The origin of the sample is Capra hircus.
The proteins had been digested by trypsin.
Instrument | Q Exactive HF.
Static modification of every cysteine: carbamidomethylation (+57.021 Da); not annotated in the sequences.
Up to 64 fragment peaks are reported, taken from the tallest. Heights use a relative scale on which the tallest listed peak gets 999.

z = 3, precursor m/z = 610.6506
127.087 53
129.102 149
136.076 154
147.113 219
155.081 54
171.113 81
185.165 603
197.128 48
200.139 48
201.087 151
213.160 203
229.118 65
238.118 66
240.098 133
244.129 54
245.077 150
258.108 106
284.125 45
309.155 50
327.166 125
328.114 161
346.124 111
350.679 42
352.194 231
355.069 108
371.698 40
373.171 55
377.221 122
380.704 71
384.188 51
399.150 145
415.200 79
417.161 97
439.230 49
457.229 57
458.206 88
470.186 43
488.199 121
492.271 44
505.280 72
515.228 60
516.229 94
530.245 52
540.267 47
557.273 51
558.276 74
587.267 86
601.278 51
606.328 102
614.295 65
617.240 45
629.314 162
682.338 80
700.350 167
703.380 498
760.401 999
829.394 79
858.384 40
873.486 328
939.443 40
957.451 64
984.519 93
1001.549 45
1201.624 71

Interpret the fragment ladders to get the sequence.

A neutral mass of 1828.930 Da follows from the precursor at m/z 610.6506 with charge 3+.

y ladder from the C-terminus, baseline water + proton = 19.018:
y1 147.113: +128.095 = K
y3 377.221: +230.108 = perhaps E + T, or M + V (order unknown)
y4 505.280: +128.059 = Q
y5 606.328: +101.048 = T
y6 703.380: +97.052 = P
y7 760.401: +57.021 = G
y8 873.486: +113.085 = L/I
y9 1001.549: +128.063 = Q
y11 1201.624: +200.075 = perhaps A + E (order unknown)
End of the y ladder to MH+: 628.31 = a gap of unknown composition

Start at 1.007 (a proton) and follow the b series from the N-terminus:
b2 213.160: +212.153 = perhaps L/I + V (order unknown)
b4 457.229: +244.069 = perhaps D + E, or M(+15.99) + P (order unknown)
b5 558.276: +101.047 = T
b6 629.314: +71.038 = A
b7 700.350: +71.036 = A
b8 829.394: +129.044 = E
b9 957.451: +128.057 = Q

These steps get as far as [212.153][244.069]TAAEQLGPTQ[230.108]K, leaving the gaps open. L stands for leucine or isoleucine, which have the same mass.

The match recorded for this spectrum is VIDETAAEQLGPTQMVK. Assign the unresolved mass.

Gap 212.153 -> VI (212.152)
Gap 244.069 -> DE (244.070)
Gap 230.108 -> MV (230.109)
The peptide's calculated mass is 1828.924 Da.

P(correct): 0.99
Ion assignments: 147.11: y1; 377.22: y3; 505.28: y4; 606.33: y5; 703.38: y6; 352.19: y6^2; 760.40: y7; 380.70: y7^2; 873.49: y8; 1001.55: y9; 1201.62: y11; 213.16: b2; 457.23: b4; 558.28: b5; 629.31: b6; 700.35: b7; 829.39: b8; 957.45: b9; 129.10: y1-H2O; 371.70: y7-H2O^2; 984.52: y9-NH3; 492.27: y9-H2O^2; 540.27: b5-H2O; 682.34: b7-H2O; 939.44: b9-H2O; 185.17: a2; 127.09: GP-CO internal; 155.08: GP internal; 171.11: LG internal; 201.09: AE internal; 229.12: ID internal; 240.10: EQ-H2O internal; 244.13: TAA internal; 245.08: DE internal; 258.11: EQ internal; 309.16: PTQ-H2O internal; 327.17: PTQ internal; 328.11: DET-H2O internal; 346.12: DET internal; 373.17: ETAA internal; 384.19: GPTQ internal; 417.16: DETA internal; 458.21: PTQM internal; 557.27: PTQMV internal